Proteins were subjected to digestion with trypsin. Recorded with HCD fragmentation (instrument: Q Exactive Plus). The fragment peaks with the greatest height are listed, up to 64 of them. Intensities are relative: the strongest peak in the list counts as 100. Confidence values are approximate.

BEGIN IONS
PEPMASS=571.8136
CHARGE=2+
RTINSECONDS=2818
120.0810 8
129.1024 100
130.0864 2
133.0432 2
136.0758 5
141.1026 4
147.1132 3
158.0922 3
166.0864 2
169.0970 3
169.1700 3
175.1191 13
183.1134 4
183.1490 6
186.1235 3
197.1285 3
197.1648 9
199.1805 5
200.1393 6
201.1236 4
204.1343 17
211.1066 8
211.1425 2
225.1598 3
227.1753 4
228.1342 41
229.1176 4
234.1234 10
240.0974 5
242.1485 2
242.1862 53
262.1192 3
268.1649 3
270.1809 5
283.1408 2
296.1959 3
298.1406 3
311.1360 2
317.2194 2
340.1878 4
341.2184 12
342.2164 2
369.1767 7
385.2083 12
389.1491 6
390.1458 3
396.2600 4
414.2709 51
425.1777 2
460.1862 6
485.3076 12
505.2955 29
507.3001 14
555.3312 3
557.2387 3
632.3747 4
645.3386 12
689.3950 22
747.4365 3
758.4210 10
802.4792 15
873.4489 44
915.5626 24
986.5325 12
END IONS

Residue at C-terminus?
Lysine [K].

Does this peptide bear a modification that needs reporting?
Modified: yes (carbamidomethylation on the N-terminus and carbamidomethylation on C5).

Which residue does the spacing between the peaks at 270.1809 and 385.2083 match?
For a gap of 115.0274, the match is aspartate (D), with residue mass 115.0269.

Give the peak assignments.
- a1, 129.1024
- y1-NH3, 130.0864
- immonium C(cam), 133.0432
- internal AP-CO, 141.1026
- y1, 147.1132
- internal AP, 169.0970
- internal PI-CO, 183.1490
- y2-H2O, 186.1235
- internal ID-CO, 201.1236
- y2, 204.1343
- internal PI, 211.1425
- internal ID, 229.1176
- a2, 242.1862
- internal PIG, 268.1649
- b2, 270.1809
- y3, 317.2194
- b3, 385.2083
- internal DLC(cam), 389.1491
- y4-H2O, 396.2600
- y4, 414.2709
- internal DLC(cam)A, 460.1862
- y5, 485.3076
- y6, 645.3386
- y7, 758.4210
- y8, 873.4489
- y9, 986.5325

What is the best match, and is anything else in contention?
(cam)-VIDLC(cam)APIGK
Reliability: fairly confident

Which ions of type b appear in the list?
b2 and b3.